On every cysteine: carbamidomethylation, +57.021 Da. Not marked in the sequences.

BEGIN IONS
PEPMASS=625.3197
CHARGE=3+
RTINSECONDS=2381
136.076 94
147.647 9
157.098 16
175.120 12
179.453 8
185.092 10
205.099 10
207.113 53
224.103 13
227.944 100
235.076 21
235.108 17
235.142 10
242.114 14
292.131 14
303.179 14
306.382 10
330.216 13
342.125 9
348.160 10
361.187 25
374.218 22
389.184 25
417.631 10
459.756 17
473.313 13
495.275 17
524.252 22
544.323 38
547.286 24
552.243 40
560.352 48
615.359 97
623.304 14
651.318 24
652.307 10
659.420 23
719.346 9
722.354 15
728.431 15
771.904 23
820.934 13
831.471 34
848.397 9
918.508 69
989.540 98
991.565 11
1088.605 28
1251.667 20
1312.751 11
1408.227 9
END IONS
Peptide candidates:
1. YAPSGFYVASGDVSGKLR, 99%
Modified residues: none
Chemical formula: C85H128N22O26
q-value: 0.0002
Residues whose order the peaks leave open: Y1-A2, S4-F6, G11-D12, G15-L17
Explained peaks: 136.076 = imm. Y; 157.098 = internal PS-CO; 175.120 = y1; 185.092 = internal PS; 205.099 = internal GF; 207.113 = a2; 224.103 = internal PSG-H2O; 235.108 = b2; 242.114 = internal PSG; 292.131 = internal SGF; 330.216 = y6++; 389.184 = internal PSGF; 459.756 = y9++; 473.313 = y4; 495.275 = y10++; 547.286 = y16+++; 552.243 = internal PSGFY; 560.352 = y5; 651.318 = internal PSGFYV; 659.420 = y6; 771.904 = y15++; 831.471 = y8; 918.508 = y9; 989.540 = y10; 1088.605 = y11; 1251.667 = y12

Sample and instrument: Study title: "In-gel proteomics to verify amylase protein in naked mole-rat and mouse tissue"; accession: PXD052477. The study covers Mus musculus and Heterocephalus glaber. Conditions of this sample: extract: in-gel tryptic digest. Enzyme: trypsin. Precursors were fragmented using HCD; instrument: Orbitrap Exploris 480.